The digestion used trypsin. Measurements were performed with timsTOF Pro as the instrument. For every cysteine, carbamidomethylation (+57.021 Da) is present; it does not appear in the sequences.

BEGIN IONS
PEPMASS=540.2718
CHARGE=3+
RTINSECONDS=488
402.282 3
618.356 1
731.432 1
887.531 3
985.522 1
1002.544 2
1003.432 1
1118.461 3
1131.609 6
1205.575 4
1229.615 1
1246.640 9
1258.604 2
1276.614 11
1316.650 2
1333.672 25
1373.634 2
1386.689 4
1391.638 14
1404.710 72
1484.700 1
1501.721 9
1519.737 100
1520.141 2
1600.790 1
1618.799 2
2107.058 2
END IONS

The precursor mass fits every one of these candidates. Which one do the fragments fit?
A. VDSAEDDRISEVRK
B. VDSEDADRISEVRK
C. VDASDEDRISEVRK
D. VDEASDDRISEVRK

C fits best. Count of matched b and y ions: 7 for A, 6 for B, 9 for C and 6 for D.

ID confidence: secure
Fragment ions:
y3: 402.28
y5: 618.36
y6: 731.43
y7: 887.53
y9: 1131.61
y10-NH3: 1229.62
y10: 1246.64
y11-NH3: 1316.65
y11: 1333.67
y12-H2O: 1386.69
y12: 1404.71
y13-H2O: 1501.72
y13: 1519.74
precursor: 1618.80